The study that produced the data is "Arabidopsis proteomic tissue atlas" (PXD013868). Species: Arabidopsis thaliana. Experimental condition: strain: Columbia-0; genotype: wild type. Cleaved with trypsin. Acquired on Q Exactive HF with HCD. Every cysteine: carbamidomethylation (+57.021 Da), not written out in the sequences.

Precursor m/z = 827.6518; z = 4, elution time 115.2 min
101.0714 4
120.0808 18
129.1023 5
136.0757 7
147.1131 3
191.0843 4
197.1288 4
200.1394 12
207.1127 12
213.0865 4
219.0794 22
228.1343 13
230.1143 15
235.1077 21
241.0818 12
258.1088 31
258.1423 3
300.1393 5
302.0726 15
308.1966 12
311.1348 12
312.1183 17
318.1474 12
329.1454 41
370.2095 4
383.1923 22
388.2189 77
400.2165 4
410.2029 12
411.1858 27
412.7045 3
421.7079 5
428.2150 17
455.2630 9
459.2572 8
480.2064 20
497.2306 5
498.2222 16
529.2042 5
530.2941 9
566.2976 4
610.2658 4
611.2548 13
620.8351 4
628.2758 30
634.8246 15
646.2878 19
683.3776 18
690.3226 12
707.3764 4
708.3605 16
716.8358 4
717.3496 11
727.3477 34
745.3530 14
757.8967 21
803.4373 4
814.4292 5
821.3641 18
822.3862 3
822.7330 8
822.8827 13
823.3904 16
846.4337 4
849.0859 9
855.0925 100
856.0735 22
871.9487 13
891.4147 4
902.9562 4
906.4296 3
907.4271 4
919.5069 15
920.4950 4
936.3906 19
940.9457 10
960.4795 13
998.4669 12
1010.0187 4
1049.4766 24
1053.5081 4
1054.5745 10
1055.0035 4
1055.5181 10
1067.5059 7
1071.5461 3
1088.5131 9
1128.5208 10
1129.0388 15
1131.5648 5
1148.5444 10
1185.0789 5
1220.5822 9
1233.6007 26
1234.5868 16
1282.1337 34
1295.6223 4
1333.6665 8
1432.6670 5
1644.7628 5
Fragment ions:
  147.1131 y1 +K
  388.2189 y4 +PGS
  459.2572 y5 +A
  530.2941 y6 +A
  690.3226 y7 +C
  821.3641 y8 +M
  411.1858 y8^2
  936.3906 y9 +D
  1049.4766 y10 +L
  1148.5444 y11 +V
  1295.6223 y12 +F
  1432.6670 y13 +H
  716.8358 y13^2
  1644.7628 y15 +PD
  822.8827 y15^2
  891.4147 y16^2 +H
  940.9457 y17^2 +V
  998.4669 y18^2 +D
  1055.0035 y19^2 +L
  1128.5208 y20^2 +F
  1185.0789 y21^2 +L
  1233.6007 y22^2 +P
  822.7330 y22^3
  1282.1337 y23^2 +P
  855.0925 y23^3
  258.1088 b2 +QE
  329.1454 b3 +A
  428.2150 b4 +V
  646.2878 b6 +SM
  745.3530 b7 +V
  129.1023 y1-H2O
  370.2095 y4-H2O
  241.0818 b2-NH3
  311.1348 b3-H2O
  312.1183 b3-NH3
  410.2029 b4-H2O
  497.2306 b5-H2O
  498.2222 b5-NH3
  628.2758 b6-H2O
  727.3477 b7-H2O
  871.9487 b16-H2O^2
  101.0714 a1
  230.1143 a2
  400.2165 a4
  823.3904 precursor-NH3^4
  191.0843 internal SM-CO
  197.1288 internal VP
  213.0865 internal PD
  219.0794 internal SM
  300.1393 internal VSM-H2O
  308.1966 internal PPL
  318.1474 internal VSM
  455.2630 internal PPLF
  683.3776 internal PPLFLD
  120.0808 F immonium
Plausible peptides: {"QEAVSMVPPLFLDVHPDHFVLDMCAAPGSK": "99%"}
Modifications: only the fixed ones
Calculated mass: 3306.5876 Da
Mass error: -2.9 ppm
Matched intensity: 68%
Bonds covered: 24 of 29
Observed mass: 3306.578 Da
Residues whose order the peaks leave open: Q1-E2, S5-M6, P16-D17, P27-S29